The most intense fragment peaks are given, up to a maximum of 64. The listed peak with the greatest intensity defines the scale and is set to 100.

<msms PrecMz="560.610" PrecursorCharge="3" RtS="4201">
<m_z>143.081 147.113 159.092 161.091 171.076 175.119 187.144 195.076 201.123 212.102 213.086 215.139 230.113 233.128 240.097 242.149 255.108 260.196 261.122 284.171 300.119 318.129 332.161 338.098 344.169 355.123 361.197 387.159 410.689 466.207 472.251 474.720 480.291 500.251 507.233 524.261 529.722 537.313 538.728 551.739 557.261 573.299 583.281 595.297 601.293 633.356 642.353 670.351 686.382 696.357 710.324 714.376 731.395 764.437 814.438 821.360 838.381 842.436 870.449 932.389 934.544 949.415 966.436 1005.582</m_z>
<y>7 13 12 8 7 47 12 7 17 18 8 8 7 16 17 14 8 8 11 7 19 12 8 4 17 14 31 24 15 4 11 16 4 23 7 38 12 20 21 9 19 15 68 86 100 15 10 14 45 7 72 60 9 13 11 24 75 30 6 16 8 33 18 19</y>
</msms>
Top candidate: DRDITLQQDAYWR (firm)
Modified residues: none
Elemental formula: C73H110N22O24
Calculated mass: 1678.8063 Da
Bond coverage: 10 of 12
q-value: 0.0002
Stretches of unproven order: D1-D3
Fragment assignments: 159.092 immonium W; 175.119 y1; 187.144 internal IT-CO; 215.139 internal IT; 242.149 internal LQ; 255.108 b2-NH3; 344.169 y2-NH3; 361.197 y2; 387.159 b3; 410.689 y6-H2O^2+; 472.251 a4; 474.720 y7-H2O^2+; 500.251 b4; 507.233 y3-NH3; 524.261 y3; 573.299 a5; 583.281 b5-H2O; 595.297 y4; 601.293 b5; 686.382 a6; 710.324 y5; 714.376 b6; 814.438 a7; 821.360 y6-NH3; 838.381 y6; 842.436 b7; 949.415 y7-NH3; 966.436 y7

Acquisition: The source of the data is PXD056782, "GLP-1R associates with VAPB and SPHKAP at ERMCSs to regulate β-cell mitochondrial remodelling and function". In terms of species, the sample is from Rattus norvegicus. Digestion protease: trypsin. MS/MS on Q Exactive, fragmentation by HCD.